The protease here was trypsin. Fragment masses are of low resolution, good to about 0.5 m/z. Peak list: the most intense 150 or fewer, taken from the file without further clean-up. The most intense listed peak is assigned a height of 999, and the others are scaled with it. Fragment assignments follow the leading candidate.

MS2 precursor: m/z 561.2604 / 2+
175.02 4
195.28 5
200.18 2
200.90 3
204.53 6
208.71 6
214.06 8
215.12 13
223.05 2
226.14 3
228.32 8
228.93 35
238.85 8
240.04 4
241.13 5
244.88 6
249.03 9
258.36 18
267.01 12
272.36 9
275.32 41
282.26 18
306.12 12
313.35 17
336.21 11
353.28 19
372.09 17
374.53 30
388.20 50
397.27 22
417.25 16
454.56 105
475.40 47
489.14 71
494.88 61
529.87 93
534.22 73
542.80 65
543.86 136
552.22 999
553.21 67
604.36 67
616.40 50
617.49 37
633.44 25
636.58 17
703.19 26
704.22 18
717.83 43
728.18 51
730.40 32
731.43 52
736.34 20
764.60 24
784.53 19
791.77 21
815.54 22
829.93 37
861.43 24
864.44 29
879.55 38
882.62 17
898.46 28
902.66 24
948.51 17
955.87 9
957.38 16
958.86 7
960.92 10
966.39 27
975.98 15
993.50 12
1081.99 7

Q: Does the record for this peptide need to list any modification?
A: Yes, record oxidation on M3.

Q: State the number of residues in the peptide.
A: Peptide length = 9 residues.

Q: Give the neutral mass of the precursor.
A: Subtract 1.00728 from the m/z and multiply the result by 2: 1120.506 Da.

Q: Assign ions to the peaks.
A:
275.32: y2
374.53: y3
388.20: b3-NH3
552.22: precursor-H2O 2+
604.36: y5
616.40: b5-NH3
633.44: b5
730.40: b6-H2O
731.43: b6-NH3
864.44: y7

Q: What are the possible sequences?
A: QEM[+15.9949]LDDVQK, 99%

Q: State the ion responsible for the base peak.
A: m/z 552.22 corresponds to precursor-H2O 2+, i.e. the whole peptide after loss of water.

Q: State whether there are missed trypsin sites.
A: No site was missed.